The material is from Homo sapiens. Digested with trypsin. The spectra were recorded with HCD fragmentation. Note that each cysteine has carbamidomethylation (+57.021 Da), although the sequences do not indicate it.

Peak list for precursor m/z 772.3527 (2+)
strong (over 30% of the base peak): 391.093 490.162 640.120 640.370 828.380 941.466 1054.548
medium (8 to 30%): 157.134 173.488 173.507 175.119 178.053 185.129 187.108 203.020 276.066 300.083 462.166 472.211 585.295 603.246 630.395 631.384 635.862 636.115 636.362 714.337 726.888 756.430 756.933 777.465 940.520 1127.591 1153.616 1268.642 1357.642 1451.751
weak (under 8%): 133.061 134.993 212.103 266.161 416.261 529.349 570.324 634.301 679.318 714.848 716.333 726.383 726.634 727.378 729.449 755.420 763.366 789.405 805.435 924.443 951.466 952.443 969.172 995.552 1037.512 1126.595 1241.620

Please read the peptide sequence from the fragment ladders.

With m/z 772.3527 and charge 2+, the precursor has a neutral mass of 1542.691 Da.

Here is the y series, read from the C-terminus and starting from water plus a proton (19.018):
y1 175.119: +156.101 = R
y3 472.211: +297.092 = a gap (could be C(+57.02) + H, in either order)
y4 585.295: +113.084 = L/I
y5 714.337: +129.042 = E
y6 828.380: +114.043 = N
y7 941.466: +113.086 = L/I
y8 1054.548: +113.082 = L/I
y9 1153.616: +99.068 = V
y10 1268.642: +115.026 = D
MH+ minus the last y ion: 275.06 = a gap (could be C(+57.02) + D, in either order)

b ions: N-terminus first, starting mass one proton (1.007):
b2 276.066: +275.059 = a gap (could be C(+57.02) + D, in either order)
b3 391.093: +115.027 = D
b4 490.162: +99.069 = V
b5 603.246: +113.084 = L/I
b6 716.333: +113.087 = L/I

What the steps support is [gap 275.059]DVLLNEL[gap 297.092]R; they leave the rest open. Each L may be isoleucine.

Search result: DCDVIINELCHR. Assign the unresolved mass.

- DC(+57.02): calculated 275.058, observed 275.059
- C(+57.02)H: calculated 297.090, observed 297.092
The whole peptide comes to 1542.692 Da, against 1542.691 measured.

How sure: confident, 99%
Assignments: {"175.12": "y1", "472.21": "y3", "585.30": "y4", "714.34": "y5", "828.38": "y6", "941.47": "y7", "1054.55": "y8", "1153.62": "y9", "1268.64": "y10", "714.85": "y11 2+", "276.07": "b2", "391.09": "b3", "490.16": "b4", "603.25": "b5", "716.33": "b6", "924.44": "y7-NH3", "462.17": "a4"}